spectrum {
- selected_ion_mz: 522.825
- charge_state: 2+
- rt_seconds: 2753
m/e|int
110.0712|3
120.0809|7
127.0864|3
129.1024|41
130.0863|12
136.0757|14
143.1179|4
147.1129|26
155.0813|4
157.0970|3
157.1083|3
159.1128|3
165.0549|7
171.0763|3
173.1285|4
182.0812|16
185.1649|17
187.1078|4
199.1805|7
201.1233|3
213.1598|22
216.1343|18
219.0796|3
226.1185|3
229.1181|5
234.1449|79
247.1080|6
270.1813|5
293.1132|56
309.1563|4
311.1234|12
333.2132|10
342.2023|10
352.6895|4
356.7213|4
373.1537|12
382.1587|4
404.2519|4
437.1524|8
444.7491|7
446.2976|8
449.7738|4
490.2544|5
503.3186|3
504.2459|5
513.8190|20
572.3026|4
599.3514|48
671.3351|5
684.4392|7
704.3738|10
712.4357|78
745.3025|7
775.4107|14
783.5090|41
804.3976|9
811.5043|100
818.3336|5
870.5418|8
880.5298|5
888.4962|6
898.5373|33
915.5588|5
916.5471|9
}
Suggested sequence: RVLTELVSK
Confidence: 0.99
Chemical formula: C46H85N13O14
Calculated mass: 1043.6339 Da
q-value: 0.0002
Order not shown by the fragments: R1-E5
Peak assignments: b7 811.5043, y2 234.1449, b6 712.4357, b5 599.3514, y1-H2O 129.1024, a7 783.5090, b8 898.5373, y1 147.1129, int VL 213.1598, precursor-H2O 2+ 513.8190, y2-H2O 216.1343, int VL-CO 185.1649, y1-NH3 130.0863, int ELV 342.2023, y3 333.2132, a8 870.5418, y4 446.2976, a6 684.4392, b8-H2O 880.5298, int VS 187.1078, b8 2+ 449.7738, b6 2+ 356.7213, int VS-CO 159.1128

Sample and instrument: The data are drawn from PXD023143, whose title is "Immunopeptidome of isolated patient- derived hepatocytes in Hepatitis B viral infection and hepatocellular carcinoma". Source organism: Homo sapiens. Experimental condition: extract: HLA-I bound peptides (immunoprecipitation). Protease: none. Peptides were fragmented with HCD and the spectra were recorded on Orbitrap Fusion Lumos.